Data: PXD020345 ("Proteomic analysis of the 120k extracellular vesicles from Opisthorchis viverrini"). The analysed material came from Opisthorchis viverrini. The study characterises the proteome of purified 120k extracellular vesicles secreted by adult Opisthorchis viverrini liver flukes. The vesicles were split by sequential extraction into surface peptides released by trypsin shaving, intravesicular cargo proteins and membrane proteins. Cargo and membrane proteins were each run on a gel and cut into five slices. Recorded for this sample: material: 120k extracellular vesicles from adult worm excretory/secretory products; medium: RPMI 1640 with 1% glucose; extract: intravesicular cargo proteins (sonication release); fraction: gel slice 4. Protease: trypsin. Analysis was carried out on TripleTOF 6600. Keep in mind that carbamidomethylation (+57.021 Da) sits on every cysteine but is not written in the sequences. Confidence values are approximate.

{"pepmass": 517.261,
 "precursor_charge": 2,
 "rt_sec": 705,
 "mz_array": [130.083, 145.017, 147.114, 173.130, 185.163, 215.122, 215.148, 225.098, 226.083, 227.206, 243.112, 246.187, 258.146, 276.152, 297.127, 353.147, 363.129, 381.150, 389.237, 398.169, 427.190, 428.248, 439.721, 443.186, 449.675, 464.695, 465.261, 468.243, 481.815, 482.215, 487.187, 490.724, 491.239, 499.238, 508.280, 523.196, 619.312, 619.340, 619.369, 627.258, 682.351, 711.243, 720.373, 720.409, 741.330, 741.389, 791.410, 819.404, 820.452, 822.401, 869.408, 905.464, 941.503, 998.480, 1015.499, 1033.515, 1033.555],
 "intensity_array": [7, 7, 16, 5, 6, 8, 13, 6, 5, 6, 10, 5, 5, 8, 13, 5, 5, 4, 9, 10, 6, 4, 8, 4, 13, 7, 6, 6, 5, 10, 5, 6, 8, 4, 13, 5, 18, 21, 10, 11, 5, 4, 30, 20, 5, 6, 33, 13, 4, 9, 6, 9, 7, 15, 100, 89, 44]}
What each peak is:
y1-NH3	130.083
y1	147.114
a2	215.122
b2-H2O	225.098
b2-NH3	226.083
b2	243.112
y2-H2O	258.146
y2	276.152
b3-NH3	297.127
y3	389.237
b4-NH3	398.169
y5	619.340
b6-H2O	627.258
y6	720.373
b7-NH3	741.330
y7	791.410
b8-H2O	869.408
y8	905.464
p	1033.515
Peptide candidates:
1. QNATTEIEK (firm, 99%)
Formula: C42H72N12O18 | Cleavages seen: 7 of 8 | Residues whose order the peaks leave open: T5-E6